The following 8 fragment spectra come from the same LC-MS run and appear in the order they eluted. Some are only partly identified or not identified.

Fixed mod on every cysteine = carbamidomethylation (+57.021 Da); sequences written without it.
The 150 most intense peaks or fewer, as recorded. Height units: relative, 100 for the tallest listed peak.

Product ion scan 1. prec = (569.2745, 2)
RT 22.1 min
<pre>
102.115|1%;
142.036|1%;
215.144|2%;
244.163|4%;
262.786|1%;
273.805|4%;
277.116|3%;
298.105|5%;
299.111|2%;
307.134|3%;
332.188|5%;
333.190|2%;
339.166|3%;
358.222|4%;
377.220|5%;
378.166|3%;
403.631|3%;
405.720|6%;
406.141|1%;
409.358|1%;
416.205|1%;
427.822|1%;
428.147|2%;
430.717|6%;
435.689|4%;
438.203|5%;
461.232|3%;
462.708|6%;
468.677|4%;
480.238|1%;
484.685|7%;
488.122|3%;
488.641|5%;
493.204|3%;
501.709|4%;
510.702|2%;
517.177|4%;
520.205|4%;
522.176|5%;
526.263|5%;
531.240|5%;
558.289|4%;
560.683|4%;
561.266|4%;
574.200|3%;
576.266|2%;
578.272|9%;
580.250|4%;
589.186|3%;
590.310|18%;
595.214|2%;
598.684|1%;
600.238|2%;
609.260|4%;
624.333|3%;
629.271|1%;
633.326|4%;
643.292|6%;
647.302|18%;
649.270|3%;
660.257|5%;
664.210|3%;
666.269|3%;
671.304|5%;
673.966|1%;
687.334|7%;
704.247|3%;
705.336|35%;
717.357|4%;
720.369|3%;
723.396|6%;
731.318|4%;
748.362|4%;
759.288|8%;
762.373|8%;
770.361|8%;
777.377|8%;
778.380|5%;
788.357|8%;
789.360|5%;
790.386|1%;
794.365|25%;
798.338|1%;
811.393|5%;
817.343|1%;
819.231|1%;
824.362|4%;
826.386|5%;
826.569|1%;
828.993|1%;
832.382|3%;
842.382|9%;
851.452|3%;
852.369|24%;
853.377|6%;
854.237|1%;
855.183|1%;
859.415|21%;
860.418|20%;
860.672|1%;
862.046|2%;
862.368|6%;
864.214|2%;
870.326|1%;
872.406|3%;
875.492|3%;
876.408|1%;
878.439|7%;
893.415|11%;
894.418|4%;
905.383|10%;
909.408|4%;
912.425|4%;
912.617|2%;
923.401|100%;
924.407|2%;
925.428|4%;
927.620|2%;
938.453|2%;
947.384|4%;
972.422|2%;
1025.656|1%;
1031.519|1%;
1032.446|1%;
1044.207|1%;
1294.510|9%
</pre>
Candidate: unassigned
Precursor neutral mass: 1136.534 Da

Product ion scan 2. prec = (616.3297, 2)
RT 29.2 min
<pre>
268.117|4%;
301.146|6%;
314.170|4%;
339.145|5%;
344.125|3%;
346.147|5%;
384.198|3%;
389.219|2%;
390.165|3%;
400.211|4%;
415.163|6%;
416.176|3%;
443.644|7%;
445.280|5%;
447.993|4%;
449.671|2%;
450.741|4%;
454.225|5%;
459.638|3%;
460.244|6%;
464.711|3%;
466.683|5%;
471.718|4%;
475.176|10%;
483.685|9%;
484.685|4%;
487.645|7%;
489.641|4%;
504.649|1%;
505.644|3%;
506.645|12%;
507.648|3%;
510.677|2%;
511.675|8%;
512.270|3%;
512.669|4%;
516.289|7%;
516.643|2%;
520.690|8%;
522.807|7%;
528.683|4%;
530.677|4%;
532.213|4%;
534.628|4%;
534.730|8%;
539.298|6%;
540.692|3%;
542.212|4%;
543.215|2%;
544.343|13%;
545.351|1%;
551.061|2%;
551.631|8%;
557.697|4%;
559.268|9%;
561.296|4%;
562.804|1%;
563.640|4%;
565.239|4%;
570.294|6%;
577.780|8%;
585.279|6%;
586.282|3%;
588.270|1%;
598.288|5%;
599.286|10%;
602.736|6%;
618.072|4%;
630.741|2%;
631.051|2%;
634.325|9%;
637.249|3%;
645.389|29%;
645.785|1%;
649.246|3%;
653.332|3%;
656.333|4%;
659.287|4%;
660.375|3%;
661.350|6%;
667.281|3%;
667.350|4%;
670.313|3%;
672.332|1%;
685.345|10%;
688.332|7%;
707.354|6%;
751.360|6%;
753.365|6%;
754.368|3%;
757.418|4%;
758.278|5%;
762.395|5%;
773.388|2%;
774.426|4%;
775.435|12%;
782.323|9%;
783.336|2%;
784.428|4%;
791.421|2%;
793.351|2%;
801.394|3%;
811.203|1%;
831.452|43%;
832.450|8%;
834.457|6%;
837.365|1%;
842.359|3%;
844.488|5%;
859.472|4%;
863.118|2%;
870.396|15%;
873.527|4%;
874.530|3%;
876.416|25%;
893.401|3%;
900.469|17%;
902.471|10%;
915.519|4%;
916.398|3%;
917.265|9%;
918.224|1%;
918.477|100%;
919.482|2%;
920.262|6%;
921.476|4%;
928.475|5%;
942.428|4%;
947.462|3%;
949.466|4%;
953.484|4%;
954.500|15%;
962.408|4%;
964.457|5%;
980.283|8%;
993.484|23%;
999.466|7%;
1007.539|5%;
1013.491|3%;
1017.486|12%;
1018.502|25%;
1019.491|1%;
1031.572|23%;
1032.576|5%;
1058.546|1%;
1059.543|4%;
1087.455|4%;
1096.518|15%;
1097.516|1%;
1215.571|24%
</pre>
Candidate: EAISGETGQVIK (95%)
Calculated monoisotopic mass: 1230.6456 Da; Mass error: -0.6 ppm; Backbone bonds with an ion: 6 of 11; Precursor neutral mass: 1230.645 Da
Assigned peaks: 918.477 is y(9)+, 831.452 is y(8)+, 645.389 is y(6)+, 1031.572 is y(10)+, 900.469 is y(9)-H2O+, 544.343 is y(5)+, 832.450 is y(8)+ M+1, 516.289 is y(10)++, 1032.576 is y(10)+ M+1, 774.426 is y(7)+, 450.741 is y(9)-H2O++, 314.170 is b(3)+, 416.176 is int. ETGQ, 919.482 is y(9)+ M+1, 545.351 is y(5)+ M+1

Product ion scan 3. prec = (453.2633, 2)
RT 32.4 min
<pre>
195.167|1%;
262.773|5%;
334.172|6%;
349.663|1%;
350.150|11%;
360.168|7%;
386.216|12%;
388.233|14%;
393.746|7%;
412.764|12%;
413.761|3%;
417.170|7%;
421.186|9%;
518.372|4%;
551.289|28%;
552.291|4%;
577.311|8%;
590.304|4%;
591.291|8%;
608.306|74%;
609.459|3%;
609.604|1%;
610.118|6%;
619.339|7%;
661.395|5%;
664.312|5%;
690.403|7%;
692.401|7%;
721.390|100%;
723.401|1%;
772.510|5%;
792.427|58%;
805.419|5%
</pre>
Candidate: LALKSMVSG (40%); or other (60%)
Precursor neutral mass: 904.512 Da
Assigned peaks: 721.390 is y(7)+, 608.306 is y(6)+, 792.427 is y(8)+, 591.291 is y(6)-NH3+, 590.304 is y(6)-H2O+

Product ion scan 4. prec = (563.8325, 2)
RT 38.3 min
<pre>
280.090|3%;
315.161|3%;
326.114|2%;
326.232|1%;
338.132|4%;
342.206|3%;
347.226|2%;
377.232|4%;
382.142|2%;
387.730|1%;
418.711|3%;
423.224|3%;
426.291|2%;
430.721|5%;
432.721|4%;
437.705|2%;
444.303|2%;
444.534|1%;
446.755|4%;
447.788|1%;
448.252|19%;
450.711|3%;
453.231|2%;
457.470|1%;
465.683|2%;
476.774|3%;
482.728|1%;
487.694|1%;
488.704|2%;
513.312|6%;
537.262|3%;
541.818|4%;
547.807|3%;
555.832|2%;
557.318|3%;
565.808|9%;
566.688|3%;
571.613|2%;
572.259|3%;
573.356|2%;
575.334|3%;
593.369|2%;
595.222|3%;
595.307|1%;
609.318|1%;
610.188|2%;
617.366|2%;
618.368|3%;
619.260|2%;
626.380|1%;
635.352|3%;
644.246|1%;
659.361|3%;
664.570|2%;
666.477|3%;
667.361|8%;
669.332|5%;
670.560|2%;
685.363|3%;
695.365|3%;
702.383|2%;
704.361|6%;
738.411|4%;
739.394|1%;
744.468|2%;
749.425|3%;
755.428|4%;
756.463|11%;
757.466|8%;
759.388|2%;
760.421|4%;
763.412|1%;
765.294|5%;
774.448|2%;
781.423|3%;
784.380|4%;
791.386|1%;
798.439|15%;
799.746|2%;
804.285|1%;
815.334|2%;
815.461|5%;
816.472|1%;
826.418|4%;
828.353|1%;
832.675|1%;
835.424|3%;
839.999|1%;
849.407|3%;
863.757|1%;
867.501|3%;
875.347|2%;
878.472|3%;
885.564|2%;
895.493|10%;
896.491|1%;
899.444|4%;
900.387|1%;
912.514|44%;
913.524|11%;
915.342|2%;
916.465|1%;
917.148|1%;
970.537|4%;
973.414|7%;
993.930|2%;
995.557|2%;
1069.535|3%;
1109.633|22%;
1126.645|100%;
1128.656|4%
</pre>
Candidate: TLPLEELRR (95%)
Calculated monoisotopic mass: 1125.6506 Da; Mass error: -0.1 ppm; Backbone bonds with an ion: 7 of 8; Precursor neutral mass: 1125.650 Da
Assigned peaks: 1126.645 is precursor+, 912.514 is y(7)+, 448.252 is y(7)-NH3++, 798.439 is y(6)-NH3+, 913.524 is y(7)+ M+1, 895.493 is y(7)-NH3+, 513.312 is y(8)++, 815.461 is y(6)+, 738.411 is int. PLEELR, 685.363 is y(5)-NH3+, 476.774 is b(8)++, 426.291 is y(3)-H2O+, 444.303 is y(3)+, 573.356 is y(4)+, 702.383 is y(5)+, 896.491 is y(7)-NH3+ M+1

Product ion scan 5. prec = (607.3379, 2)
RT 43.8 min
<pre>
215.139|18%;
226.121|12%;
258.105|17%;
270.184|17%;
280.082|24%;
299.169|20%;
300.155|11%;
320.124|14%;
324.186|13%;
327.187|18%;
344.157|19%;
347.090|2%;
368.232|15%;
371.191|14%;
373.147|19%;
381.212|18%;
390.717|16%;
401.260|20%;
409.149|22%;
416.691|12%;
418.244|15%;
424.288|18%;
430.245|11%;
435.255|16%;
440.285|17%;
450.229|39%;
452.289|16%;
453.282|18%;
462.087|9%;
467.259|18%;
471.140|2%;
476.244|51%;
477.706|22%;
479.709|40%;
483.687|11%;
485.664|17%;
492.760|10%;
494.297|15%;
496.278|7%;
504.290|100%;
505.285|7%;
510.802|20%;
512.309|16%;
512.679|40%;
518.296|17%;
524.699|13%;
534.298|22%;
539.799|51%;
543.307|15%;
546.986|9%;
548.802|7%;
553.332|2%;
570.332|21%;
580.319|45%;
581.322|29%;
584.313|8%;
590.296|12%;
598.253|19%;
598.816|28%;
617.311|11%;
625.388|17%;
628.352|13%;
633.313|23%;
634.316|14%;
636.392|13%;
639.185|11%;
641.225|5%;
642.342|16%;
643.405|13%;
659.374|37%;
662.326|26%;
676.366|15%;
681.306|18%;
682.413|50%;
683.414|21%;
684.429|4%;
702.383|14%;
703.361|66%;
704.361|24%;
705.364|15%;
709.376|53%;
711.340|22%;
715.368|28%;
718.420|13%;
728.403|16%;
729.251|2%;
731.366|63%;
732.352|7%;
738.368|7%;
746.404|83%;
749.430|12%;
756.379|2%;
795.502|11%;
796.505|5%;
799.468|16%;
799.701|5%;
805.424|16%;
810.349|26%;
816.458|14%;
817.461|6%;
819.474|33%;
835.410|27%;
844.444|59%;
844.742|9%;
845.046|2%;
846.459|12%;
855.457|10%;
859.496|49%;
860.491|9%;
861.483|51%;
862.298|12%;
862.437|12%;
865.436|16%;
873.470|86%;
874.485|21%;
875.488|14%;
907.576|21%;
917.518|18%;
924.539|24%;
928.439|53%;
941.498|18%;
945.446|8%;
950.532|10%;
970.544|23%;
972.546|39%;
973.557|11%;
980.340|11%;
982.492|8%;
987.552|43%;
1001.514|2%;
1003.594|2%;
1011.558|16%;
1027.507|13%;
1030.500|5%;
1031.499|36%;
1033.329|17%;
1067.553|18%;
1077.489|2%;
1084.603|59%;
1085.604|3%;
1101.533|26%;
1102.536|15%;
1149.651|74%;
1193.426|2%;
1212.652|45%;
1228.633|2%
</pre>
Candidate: none found
Precursor neutral mass: 1212.661 Da

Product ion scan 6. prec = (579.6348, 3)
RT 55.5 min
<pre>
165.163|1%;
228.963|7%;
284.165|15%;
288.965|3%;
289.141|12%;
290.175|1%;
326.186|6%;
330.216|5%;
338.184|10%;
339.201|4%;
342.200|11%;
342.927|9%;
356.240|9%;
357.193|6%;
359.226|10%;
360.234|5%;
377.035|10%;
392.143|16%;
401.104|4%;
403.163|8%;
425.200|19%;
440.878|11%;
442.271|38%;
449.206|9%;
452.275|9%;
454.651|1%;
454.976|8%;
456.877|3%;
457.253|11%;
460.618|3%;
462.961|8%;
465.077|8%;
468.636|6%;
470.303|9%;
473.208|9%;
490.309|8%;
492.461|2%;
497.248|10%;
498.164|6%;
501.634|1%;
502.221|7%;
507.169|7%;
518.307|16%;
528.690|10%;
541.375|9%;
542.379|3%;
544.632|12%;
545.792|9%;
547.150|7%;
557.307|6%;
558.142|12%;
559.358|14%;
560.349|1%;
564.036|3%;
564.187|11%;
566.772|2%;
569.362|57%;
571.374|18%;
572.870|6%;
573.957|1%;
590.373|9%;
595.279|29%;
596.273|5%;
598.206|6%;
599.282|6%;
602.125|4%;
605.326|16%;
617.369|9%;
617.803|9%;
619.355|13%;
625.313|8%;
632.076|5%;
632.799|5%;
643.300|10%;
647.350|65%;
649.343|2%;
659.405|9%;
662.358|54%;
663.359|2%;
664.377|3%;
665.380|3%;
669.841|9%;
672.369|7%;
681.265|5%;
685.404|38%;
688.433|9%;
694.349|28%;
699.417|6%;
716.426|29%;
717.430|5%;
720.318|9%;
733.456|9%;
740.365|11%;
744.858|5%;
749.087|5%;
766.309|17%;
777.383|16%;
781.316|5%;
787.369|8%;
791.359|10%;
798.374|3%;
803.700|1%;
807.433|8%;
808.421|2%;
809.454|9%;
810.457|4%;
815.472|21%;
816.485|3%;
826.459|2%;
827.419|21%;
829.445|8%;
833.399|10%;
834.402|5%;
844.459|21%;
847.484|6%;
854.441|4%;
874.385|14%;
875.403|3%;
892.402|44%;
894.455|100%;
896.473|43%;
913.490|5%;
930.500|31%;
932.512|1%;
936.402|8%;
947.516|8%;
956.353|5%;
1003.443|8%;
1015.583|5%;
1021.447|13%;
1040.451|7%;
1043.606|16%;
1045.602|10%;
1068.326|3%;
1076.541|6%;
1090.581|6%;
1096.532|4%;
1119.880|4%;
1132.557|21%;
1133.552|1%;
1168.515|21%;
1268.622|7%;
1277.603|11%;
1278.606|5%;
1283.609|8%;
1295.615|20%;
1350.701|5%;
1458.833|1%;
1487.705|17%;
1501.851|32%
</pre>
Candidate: unidentified
Precursor neutral mass: 1735.883 Da

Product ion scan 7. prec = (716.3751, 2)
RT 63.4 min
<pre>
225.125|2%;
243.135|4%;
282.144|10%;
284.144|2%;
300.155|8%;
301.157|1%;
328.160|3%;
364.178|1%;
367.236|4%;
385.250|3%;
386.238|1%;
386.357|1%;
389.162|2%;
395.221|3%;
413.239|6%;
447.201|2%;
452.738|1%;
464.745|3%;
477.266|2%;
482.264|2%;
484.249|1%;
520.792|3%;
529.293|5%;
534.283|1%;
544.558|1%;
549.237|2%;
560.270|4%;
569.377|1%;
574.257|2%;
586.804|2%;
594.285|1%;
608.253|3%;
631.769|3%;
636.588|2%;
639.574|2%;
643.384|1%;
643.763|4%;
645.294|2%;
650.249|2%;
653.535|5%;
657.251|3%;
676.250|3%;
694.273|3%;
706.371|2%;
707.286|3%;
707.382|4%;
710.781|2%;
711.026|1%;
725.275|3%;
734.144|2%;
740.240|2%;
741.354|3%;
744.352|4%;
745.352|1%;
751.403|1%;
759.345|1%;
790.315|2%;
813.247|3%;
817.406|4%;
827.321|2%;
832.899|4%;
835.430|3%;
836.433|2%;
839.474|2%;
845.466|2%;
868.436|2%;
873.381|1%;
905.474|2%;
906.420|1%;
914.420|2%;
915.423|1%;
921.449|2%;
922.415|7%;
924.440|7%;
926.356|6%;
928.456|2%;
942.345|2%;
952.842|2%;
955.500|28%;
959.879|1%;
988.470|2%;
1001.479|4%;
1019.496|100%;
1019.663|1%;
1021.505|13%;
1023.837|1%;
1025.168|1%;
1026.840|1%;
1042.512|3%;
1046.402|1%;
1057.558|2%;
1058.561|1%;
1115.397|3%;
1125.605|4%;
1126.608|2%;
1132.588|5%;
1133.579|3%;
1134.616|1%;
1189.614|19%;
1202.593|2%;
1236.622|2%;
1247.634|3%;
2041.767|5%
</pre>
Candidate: no reliable match
Precursor neutral mass: 1430.736 Da

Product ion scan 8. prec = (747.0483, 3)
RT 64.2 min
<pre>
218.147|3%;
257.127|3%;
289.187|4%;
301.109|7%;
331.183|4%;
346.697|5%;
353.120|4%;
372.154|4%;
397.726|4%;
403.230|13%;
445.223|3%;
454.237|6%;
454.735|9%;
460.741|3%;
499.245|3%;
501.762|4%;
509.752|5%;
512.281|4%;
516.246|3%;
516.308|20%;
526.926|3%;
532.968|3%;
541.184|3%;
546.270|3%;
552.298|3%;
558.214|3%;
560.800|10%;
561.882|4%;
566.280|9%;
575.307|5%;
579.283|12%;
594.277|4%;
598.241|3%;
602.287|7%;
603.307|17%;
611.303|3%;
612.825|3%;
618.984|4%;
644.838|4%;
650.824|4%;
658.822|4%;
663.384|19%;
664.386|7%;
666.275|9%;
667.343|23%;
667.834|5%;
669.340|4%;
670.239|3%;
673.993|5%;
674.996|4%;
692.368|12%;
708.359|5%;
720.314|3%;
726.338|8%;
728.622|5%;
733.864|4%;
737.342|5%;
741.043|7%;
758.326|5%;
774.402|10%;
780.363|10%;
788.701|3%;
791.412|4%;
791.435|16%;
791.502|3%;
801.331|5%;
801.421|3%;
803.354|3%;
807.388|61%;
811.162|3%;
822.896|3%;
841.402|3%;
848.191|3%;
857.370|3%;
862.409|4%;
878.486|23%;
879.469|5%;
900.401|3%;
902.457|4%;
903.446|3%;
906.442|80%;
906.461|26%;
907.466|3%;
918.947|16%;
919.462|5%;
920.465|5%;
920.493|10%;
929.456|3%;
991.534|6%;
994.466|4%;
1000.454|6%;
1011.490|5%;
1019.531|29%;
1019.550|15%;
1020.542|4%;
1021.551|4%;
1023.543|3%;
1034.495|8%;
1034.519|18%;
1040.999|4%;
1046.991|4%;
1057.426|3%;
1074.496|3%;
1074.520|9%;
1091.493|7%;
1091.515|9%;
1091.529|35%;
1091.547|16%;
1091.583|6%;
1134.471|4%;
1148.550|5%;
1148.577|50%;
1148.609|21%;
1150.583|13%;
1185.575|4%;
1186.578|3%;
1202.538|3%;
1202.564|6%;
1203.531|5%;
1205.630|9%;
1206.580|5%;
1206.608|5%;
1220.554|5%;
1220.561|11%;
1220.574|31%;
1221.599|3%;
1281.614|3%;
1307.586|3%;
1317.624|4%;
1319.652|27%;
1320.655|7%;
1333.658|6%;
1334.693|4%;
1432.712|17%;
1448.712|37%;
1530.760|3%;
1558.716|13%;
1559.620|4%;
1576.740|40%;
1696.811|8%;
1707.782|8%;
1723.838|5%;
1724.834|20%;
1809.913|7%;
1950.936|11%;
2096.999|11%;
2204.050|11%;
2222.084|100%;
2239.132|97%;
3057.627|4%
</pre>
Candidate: unidentified
Precursor neutral mass: 2238.123 Da

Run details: Digestion enzyme: trypsin. Data were collected on timsTOF Pro.